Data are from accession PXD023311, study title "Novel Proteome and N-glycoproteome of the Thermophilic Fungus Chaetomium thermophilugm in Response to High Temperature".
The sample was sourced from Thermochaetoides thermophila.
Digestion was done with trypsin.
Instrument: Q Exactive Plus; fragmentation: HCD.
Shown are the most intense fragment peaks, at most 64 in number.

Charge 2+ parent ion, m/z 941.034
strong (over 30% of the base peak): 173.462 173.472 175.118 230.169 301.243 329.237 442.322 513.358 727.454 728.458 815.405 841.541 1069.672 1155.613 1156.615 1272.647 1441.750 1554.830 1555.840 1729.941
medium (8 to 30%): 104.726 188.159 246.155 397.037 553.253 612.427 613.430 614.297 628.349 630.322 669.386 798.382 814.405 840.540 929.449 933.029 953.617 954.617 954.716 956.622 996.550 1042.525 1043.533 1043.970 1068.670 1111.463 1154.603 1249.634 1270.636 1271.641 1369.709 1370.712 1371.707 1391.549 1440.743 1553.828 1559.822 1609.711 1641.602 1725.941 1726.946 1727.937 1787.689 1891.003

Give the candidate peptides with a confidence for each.
[TMT6plex]-VLAVDLLNPSPASEAR (0.99)

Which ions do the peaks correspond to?
y(1): 175.118
y(2): 246.155
y(6): 630.322
y(8): 814.405
y(11): 1154.603
b(1): 329.237
b(2): 442.322
b(3): 513.358
b(4): 612.427
b(5): 727.454
b(6): 840.540
b(7): 953.617
a(1): 301.243
whole tag: 230.169
b(7) iso1: 954.617

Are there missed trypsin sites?
It has none.

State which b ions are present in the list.
b1, b2, b3, b4, b5, b6 and b7.

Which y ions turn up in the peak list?
y1, y2, y6, y8 and y11.

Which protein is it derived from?
Ribosomal protein s27-like protein (CTHT_0014630, G0S1S4, Chaetomium thermophilum), residues 2 to 17.